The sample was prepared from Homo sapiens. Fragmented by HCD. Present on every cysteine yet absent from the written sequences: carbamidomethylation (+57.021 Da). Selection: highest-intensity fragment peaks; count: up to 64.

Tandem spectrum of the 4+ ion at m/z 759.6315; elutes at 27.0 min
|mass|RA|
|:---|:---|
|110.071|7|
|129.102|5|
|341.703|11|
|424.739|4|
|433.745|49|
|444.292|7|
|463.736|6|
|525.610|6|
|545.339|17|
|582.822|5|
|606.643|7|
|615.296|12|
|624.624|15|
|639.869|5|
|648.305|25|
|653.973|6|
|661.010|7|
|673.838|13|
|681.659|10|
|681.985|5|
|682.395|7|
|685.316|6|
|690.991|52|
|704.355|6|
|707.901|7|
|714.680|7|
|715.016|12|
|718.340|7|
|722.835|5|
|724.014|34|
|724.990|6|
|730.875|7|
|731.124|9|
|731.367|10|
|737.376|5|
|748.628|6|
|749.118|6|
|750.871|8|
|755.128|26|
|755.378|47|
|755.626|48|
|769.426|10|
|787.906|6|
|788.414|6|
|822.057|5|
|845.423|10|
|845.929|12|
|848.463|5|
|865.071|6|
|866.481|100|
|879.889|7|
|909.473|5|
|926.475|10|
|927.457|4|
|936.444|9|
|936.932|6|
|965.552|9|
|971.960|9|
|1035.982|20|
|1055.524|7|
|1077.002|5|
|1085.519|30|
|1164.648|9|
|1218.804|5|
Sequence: DNTRKPVDEYKDCHLAQVPSHTVVAR
Estimated confidence: 99%
Modified residues: only the fixed ones; Error: -2.4 ppm; Bonds covered: 16 of 25; Source protein: Serotransferrin (TF, P02787); Position in protein: 248-273
Peak labels: y4 (444.292), y5 (545.339), y6 (682.395), y6(2+) (341.703), y7 (769.426), y8 (866.481), y8(2+) (433.745), y9 (965.552), y11 (1164.648), y11(2+) (582.822), y13(2+) (707.901), y14(2+) (787.906), y14(3+) (525.610), y15(2+) (845.423), y16(2+) (909.473), y16(3+) (606.643), y17(3+) (661.010), y25(4+) (730.875), b8 (926.475), b8(2+) (463.736), b9 (1055.524), b11(2+) (673.838), b14(2+) (879.889), b15(2+) (936.444), b15(3+) (624.624), b16(2+) (971.960), b16(3+) (648.305), b17(2+) (1035.982), b17(3+) (690.991), b18(2+) (1085.519), b18(3+) (724.014), y8-H2O (848.463), y8-H2O(2+) (424.739), b12-NH3(2+) (722.835), b18-NH3(2+) (1077.002), p-H2O(4+) (755.128), p-NH3(4+) (755.378), Imm-H (110.071), y25(4+) isotope (731.124), p-NH3(4+) isotope (755.626), y14(2+) isotope (788.414), y15(2+) isotope (845.929)